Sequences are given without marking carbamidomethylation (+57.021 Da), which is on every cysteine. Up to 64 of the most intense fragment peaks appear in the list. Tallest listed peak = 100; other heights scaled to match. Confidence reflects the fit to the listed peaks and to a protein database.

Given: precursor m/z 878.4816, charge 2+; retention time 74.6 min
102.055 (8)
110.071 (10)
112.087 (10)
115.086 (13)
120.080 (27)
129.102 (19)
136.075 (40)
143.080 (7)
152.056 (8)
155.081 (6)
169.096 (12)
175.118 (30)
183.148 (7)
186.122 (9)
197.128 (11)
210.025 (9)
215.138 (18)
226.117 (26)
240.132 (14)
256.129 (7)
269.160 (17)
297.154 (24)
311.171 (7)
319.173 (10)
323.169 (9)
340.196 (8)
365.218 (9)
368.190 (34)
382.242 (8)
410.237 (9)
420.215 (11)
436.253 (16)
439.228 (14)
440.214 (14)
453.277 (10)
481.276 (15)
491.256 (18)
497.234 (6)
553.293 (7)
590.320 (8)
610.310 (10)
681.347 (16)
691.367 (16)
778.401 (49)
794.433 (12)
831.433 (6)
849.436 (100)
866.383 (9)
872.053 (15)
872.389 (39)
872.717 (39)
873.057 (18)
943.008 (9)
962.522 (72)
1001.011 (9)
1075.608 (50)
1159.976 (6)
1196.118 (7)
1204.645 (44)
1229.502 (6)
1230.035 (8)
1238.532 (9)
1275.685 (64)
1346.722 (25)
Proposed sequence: LAGPAAAELLASTVATGSR
Estimated confidence: 99%
Lower-ranked matches: nothing close
Mass error: -2.3 ppm
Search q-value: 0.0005
Neutral mass: 1754.949 Da
Order not fixed by the main ion series: L1-A5, G17-S18
Interpreted peaks: [(175.118, "y1"), (319.173, "y3"), (420.215, "y4"), (491.256, "y5"), (590.320, "y6"), (691.367, "y7"), (778.401, "y8"), (849.436, "y9"), (962.522, "y10"), (1075.608, "y11"), (1204.645, "y12"), (1275.685, "y13"), (1346.722, "y14"), (410.237, "b5"), (481.276, "b6"), (681.347, "b8"), (794.433, "b9"), (831.433, "y9-H2O"), (382.242, "a5"), (453.277, "a6"), (115.086, "int AA-CO"), (143.080, "int AA"), (155.081, "int GP"), (169.096, "int PA"), (226.117, "int AGP"), (240.132, "int PAA"), (297.154, "int AGPA"), (311.171, "int PAAA"), (440.214, "int PAAAE"), (553.293, "int PAAAEL"), (102.055, "imm(E)"), (112.087, "imm(R-NH3)")]

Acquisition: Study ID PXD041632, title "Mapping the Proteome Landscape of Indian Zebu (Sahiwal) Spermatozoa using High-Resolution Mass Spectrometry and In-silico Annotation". Organism(s): Bos taurus. Global proteome profiling of spermatozoa from the Indian zebu cattle breed Sahiwal, aiming at a comprehensive catalogue of sperm proteins with sub-organellar and Gene Ontology annotation. Peptides were fractionated by high pH reversed-phase chromatography and analysed in duplicate; there are no comparison groups. Recorded for this sample: strain: Sahiwal; material: spermatozoa. Digested with trypsin. Tandem mass spectra were obtained on maXis.